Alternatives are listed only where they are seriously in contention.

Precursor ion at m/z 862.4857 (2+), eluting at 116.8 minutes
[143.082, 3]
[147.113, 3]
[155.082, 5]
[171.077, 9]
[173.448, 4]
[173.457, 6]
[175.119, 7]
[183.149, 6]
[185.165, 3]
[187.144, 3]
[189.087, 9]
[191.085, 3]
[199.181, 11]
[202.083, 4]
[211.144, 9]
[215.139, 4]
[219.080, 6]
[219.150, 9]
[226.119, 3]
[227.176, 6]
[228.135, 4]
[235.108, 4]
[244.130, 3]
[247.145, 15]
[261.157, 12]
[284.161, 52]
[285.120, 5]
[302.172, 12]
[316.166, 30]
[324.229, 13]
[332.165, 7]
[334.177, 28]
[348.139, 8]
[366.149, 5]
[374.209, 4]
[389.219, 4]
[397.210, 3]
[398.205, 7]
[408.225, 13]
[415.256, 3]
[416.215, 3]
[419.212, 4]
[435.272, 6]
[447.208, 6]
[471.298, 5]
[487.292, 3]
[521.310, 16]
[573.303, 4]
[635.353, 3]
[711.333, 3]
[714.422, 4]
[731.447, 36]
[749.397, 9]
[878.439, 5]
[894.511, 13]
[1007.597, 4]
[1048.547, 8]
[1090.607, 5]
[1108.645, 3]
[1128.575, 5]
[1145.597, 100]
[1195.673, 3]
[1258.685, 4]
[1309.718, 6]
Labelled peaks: 147.113: y1; 261.157: y2; 408.225: y3; 521.310: y4; 731.447: y6; 894.511: y7; 1007.597: y8; 1108.645: y9; 1195.673: y10; 1309.718: y11; 189.087: b2; 302.172: b3; 415.256: b4; 244.130: y2-NH3; 714.422: y6-NH3; 171.077: b2-H2O; 284.161: b3-H2O; 324.229: int. PIL; 374.209: int. LYP; 416.215: int. INST; 471.298: int. PILF; 487.292: int. LYPI
Plausible peptides:
* STLINSTLYPILFNK (0.99)
Molecular formula: C81H130N18O23
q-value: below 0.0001
Source protein: UvrABC system protein A (uvrA, D5RCJ7)
Residues: 663-677
Taxon: Fusobacterium nucleatum
Residues the ladder does not order: S1-T2, P10-I11
Likely also present: VFSMIPGLENAEFIR, 2+, precursor 861.95. Ions: 175.119: y1; 247.145: b2; 334.177: b3; 435.272: y3; 635.353: y5; 749.397: y6; 878.439: y7; 1048.547: y9; 1145.597: y10; 1258.685: y11

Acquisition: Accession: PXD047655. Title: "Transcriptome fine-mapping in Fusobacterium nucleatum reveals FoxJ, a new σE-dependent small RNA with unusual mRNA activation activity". The sample comes from Fusobacterium nucleatum subsp. nucleatum ATCC 23726. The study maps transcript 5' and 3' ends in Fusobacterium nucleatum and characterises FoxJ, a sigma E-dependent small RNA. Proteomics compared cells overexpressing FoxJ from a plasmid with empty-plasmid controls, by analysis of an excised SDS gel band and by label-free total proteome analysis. Sample conditions: strain: ATCC 23726; material: cells; genome: NZ_CP028109.1. Proteins were subjected to digestion with trypsin. The peptide ions were fragmented by HCD; the mass spectrometer was Orbitrap Fusion.